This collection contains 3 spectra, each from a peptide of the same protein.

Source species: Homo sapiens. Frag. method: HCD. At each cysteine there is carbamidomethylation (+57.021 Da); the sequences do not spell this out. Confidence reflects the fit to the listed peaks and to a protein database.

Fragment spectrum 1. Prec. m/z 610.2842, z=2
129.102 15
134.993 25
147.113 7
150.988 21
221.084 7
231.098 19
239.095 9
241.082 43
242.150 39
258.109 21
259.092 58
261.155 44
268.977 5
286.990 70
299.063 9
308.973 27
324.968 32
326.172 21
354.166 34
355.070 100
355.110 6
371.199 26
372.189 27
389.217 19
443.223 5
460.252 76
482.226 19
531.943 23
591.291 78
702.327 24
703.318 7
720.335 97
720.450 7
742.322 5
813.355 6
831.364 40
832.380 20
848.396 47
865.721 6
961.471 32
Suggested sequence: EEIQEMAQNK (very strong)
Peak identities: 720.335 -> y6 | 591.291 -> y5 | 460.252 -> y4 | 259.092 -> b2 | 848.396 -> y7 | 261.155 -> y2 | 241.082 -> b2-H2O | 831.364 -> b7 | 242.150 -> int IQ | 354.166 -> b3-H2O | 961.471 -> y8 | 372.189 -> y3-NH3 | 702.327 -> y6-H2O | 258.109 -> int QE | 231.098 -> a2 | 389.217 -> y3 | 482.226 -> b4-H2O | 129.102 -> y1-H2O | 703.318 -> y6-NH3 | 147.113 -> y1 | 813.355 -> b7-H2O | 443.223 -> y4-NH3

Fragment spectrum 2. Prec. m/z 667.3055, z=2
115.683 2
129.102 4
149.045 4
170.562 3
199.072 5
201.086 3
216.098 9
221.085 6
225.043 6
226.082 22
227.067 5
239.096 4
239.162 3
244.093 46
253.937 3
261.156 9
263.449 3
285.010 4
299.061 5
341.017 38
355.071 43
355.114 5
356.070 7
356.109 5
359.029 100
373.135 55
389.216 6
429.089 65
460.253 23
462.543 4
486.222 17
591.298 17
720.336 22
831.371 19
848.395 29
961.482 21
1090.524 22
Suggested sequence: NEEIQEMAQNK (very strong)
Peak identities: 373.135 -> b3 | 244.093 -> b2 | 848.395 -> y7 | 460.253 -> y4 | 1090.524 -> y9 | 226.082 -> b2-H2O | 720.336 -> y6 | 961.482 -> y8 | 831.371 -> y7-NH3 | 591.298 -> y5 | 486.222 -> b4 | 216.098 -> a2 | 261.156 -> y2 | 389.216 -> y3 | 356.109 -> b3-NH3 | 227.067 -> b2-NH3 | 129.102 -> y1-H2O

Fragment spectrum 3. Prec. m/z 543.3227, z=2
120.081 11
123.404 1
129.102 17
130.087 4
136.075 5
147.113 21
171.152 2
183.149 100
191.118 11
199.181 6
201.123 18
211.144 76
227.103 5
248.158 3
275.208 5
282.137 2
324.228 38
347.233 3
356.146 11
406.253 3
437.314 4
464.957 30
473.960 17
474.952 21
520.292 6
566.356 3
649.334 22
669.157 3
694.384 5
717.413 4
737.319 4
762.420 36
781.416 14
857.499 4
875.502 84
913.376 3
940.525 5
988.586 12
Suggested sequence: PLLIENMKK (very strong)
Peak identities: 183.149 -> a2 | 875.502 -> y7 | 211.144 -> b2 | 324.228 -> b3 | 762.420 -> y6 | 649.334 -> y5 | 147.113 -> y1 | 129.102 -> y1-H2O | 988.586 -> y8 | 520.292 -> y4 | 275.208 -> y2 | 130.087 -> y1-NH3 | 857.499 -> y7-H2O | 437.314 -> b4 | 566.356 -> b5 | 406.253 -> y3

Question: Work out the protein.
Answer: Anterior gradient protein 3 (AGR3, Q8TD06).

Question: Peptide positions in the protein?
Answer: NEEIQEMAQNK (84-94), EEIQEMAQNK (85-94), PLLIENMKK (149-157).

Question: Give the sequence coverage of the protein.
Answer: 12%, that is 20 of 166 residues.